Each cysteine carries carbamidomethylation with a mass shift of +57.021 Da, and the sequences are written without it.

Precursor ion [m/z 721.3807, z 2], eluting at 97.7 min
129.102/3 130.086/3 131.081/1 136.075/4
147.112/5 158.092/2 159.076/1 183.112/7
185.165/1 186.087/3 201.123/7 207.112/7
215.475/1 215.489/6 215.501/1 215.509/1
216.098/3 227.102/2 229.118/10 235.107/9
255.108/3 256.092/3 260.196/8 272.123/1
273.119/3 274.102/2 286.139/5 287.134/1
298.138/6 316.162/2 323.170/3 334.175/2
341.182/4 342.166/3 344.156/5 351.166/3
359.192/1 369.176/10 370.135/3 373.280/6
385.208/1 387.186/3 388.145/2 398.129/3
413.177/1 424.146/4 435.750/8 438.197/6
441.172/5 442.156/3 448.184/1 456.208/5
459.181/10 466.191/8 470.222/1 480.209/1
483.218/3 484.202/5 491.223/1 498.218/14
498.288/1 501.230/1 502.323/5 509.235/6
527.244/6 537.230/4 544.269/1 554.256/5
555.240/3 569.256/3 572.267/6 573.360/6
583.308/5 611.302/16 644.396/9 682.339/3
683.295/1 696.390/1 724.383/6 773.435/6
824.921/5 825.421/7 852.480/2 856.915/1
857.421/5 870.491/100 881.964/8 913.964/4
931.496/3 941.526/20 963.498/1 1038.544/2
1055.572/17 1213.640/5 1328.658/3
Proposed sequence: LDGTNAPEAAEILK
Confidence: 0.99
Mods: none
Explained intensity: 66%
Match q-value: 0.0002
Residues the ladder does not order: none
Peak annotations:
147.112: y1+
260.196: y2+
373.280: y3+
502.323: y4+
573.360: y5+
644.396: y6+
773.435: y7+
870.491: y8+
435.750: y8++
941.526: y9+
1055.572: y10+
1213.640: y12+
1328.658: y13+
229.118: b2+
286.139: b3+
387.186: b4+
501.230: b5+
572.267: b6+
129.102: y1-H2O+
130.086: y1-NH3+
852.480: y8-H2O+
1038.544: y10-NH3+
369.176: b4-H2O+
483.218: b5-H2O+
484.202: b5-NH3+
554.256: b6-H2O+
555.240: b6-NH3+
201.123: a2+
359.192: a4+
544.269: a6+
131.081: internal-GT-CO
158.092: internal-NA-CO
159.076: internal-GT
186.087: internal-NA
216.098: internal-TN
227.102: internal-PE
255.108: internal-GTN-H2O
256.092: internal-DGT-H2O
272.123: internal-EAA
273.119: internal-GTN
274.102: internal-DGT
287.134: internal-TNA
298.138: internal-APE
344.156: internal-GTNA
385.208: internal-AAEI
388.145: internal-DGTN
498.218: internal-PEAAE
611.302: internal-PEAAEI

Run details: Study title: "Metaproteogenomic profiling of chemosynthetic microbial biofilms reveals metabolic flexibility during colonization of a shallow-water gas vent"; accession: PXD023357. Experimental condition: organism: microbial mat metagenome (Epsilon- and Gammaproteobacteria); material: filamentous microbial biofilm; setting: shallow-water marine gas vent, about 3 m depth; extract: total protein, Laemmli buffer and urea, in-gel trypsin digest; method: label-free nanoLC-MS/MS, C18, Q Exactive HF, data-dependent acquisition. Peptides were generated by digestion with trypsin.